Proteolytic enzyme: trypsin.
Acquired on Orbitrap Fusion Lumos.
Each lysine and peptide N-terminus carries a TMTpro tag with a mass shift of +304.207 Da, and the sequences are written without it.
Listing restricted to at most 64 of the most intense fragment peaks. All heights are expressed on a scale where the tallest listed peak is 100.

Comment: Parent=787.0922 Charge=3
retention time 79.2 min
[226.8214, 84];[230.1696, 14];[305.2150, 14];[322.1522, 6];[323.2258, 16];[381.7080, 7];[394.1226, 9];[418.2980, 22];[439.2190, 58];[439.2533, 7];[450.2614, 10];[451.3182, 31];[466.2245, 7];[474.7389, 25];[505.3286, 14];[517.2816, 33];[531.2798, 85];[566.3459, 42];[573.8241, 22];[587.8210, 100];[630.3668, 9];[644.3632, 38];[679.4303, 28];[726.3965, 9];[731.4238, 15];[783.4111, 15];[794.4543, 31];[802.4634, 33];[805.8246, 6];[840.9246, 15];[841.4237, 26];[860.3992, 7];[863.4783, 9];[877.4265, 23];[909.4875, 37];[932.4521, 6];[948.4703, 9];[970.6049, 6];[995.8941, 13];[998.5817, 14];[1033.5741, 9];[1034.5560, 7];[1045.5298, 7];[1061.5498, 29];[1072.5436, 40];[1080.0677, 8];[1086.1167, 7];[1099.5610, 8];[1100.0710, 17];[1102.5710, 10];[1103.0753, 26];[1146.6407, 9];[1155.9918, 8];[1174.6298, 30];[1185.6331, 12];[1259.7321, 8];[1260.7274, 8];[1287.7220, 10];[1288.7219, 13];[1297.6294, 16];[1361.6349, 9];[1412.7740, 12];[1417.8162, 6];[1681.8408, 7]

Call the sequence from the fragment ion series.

A neutral mass of 2358.255 Da follows from the precursor at m/z 787.0922 with charge 3+.

y-ion ladder, read starting at the C-terminus, from H2O plus a proton (19.018):
y1 451.3182: +432.3004 = K(+304.21)
y2 566.3459: +115.0277 = possibly D
y3 679.4303: +113.0844 = L/I
y4 794.4543: +115.0240 = D
y5 909.4875: +115.0332 = D
y6 1072.5436: +163.0561 = Y
y7 1185.6331: +113.0895 = L/I
Remainder from the last y ion to MH+: 1173.63 = a stretch that the mass alone does not identify

The b-ion series, read from the N-terminus, with a start of 1.007 (one proton):
b? 877.4265: +876.4192 = a stretch that the mass alone does not identify
b? 948.4703: +71.0438 = A
b? 1061.5498: +113.0795 = L/I
b? 1174.6298: +113.0800 = L/I
b? 1287.7220: +113.0922 = L/I

From these steps alone: <876.4192>ALLLYDDL<115.0277>K. I and L are not distinguished.

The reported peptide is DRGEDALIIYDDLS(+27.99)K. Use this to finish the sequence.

876.4192: (+304.21)-DRGED, 876.426 by calculation
115.0277: S(+27.99), 115.027 by calculation
Total: 2358.256 Da calculated, 2358.255 Da from the precursor.

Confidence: fairly confident, 90%
Marked peaks:
  305.2150 whole tag
  381.7080 b4++
  394.1226 internal YDD
  439.2190 b5++
  451.3182 y1
  466.2245 b6-NH3++
  474.7389 b6++
  531.2798 b7++
  566.3459 y2
  587.8210 b8++
  644.3632 b9++
  679.4303 y3
  783.4111 b11++
  794.4543 y4
  840.9246 b12++
  841.4237 b12++ isotope
  860.3992 b5-NH3
  877.4265 b5
  909.4875 y5
  948.4703 b6
  1061.5498 b7
  1072.5436 y6
  1146.6407 a8
  1174.6298 b8
  1185.6331 y7
  1259.7321 a9
  1260.7274 a9 isotope
  1287.7220 b9
  1288.7219 b9 isotope